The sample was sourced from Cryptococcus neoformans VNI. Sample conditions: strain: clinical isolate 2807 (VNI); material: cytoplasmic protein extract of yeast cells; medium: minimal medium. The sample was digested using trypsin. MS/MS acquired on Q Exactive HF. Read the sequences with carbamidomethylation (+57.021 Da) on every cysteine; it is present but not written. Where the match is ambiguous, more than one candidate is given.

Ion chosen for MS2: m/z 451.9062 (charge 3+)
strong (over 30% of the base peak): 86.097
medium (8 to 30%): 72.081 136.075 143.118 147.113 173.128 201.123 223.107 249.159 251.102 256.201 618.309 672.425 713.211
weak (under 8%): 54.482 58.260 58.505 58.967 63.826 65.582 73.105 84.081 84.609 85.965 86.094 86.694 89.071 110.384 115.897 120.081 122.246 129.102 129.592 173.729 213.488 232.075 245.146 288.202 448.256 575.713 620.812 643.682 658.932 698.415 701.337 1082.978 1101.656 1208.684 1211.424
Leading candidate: LSYLDGEKPGFK
Confidence in the match: 0.90
Chemical formula: C63H96N14O19
Cleavages seen: 4 of 11
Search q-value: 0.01
Protein: Nucleosome assembly protein 1-like 1 (CNAG_02091, J9VML6)
Location: 227-238
Species: Cryptococcus neoformans
Residues the ladder does not order: Y3-K8, P9-F11
Ion assignments: 84.081 -> imm K-NH3 | 86.097 -> imm L/I | 120.081 -> imm F | 129.102 -> y1-H2O | 136.075 -> imm Y | 147.113 -> y1 | 173.128 -> a2 | 201.123 -> b2 | 223.107 -> int SY-CO | 251.102 -> int SY | 448.256 -> y4 | 620.812 -> y11++